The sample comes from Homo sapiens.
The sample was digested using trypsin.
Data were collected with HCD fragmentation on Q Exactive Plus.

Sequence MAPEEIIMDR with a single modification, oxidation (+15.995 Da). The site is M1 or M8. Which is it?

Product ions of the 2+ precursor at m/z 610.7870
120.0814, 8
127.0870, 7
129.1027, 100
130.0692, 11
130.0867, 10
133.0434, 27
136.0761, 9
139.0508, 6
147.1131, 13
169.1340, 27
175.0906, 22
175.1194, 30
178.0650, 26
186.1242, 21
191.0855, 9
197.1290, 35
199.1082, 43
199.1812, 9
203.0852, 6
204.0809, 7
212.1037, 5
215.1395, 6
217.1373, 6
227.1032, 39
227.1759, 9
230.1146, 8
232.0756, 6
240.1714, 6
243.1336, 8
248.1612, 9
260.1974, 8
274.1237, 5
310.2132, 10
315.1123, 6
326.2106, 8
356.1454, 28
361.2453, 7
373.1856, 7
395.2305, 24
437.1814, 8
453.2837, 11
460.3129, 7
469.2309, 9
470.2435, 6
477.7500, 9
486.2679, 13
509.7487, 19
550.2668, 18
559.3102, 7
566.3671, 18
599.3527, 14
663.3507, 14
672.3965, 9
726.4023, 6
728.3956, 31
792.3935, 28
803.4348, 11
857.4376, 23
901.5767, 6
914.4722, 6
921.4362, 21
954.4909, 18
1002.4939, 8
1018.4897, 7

M8 bears the modification, and the peptide is MAPEEIIM[+15.9949]DR. Checked against y8^2 at 509.7487, y6 at 792.3935 and y7 at 921.4362: M8 fits, no fit for M1.

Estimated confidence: 99%
Fragment ions: 728.40 y6-CH4SO | 175.12 y1 | 792.39 y6 | 857.44 y7-CH4SO | 175.09 a2 | 921.44 y7 | 509.75 y8^2 | 550.27 y4 | 954.49 y8-CH4SO | 663.35 y5 | 599.35 y5-CH4SO | 486.27 y4-CH4SO | 477.75 y8-CH4SO^2 | 437.18 y3 | 1018.49 y8 | 373.19 y3-CH4SO | 203.09 b2